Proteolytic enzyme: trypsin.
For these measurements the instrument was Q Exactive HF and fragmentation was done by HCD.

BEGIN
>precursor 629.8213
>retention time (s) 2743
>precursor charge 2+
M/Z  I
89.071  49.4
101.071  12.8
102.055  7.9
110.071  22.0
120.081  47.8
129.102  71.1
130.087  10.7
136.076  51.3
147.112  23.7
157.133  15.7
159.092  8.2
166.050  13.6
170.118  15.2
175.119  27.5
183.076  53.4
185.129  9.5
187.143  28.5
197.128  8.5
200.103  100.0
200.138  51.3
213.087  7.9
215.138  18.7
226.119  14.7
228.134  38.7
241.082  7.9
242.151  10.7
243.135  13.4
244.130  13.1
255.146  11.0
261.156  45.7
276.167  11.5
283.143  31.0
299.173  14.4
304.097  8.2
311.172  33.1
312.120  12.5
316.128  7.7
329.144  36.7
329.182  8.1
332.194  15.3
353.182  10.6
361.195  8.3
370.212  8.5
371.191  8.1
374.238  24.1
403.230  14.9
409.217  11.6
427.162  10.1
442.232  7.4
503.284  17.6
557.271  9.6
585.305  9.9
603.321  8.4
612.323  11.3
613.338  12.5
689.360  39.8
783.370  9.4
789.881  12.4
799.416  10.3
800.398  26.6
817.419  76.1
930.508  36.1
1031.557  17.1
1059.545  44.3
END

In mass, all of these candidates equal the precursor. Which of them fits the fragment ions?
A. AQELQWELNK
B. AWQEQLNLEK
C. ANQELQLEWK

The answer is AQELQWELNK, option A. Matches (b and y ions) = 12 for A, 2 for B and 1 for C.

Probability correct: 90%
Annotation: 101.071 imm(Q), 102.055 imm(E), 129.102 y1-H2O, 130.087 y1-NH3, 147.112 y1, 159.092 imm(W), 183.076 b2-NH3, 200.103 b2, 200.138 internal LN-CO, 215.138 internal EL-CO, 228.134 internal LN, 242.151 internal LQ, 243.135 internal EL, 244.130 y2-NH3, 261.156 y2, 312.120 b3-NH3, 316.128 internal WE, 329.144 b3, 353.182 internal QEL-H2O, 371.191 internal QEL, 374.238 y3, 409.217 y6²⁺, 442.232 b4, 503.284 y4, 557.271 internal ELQW, 585.305 y9-H2O²⁺, 689.360 y5, 799.416 y6-H2O, 800.398 y6-NH3, 817.419 y6, 930.508 y7, 1059.545 y8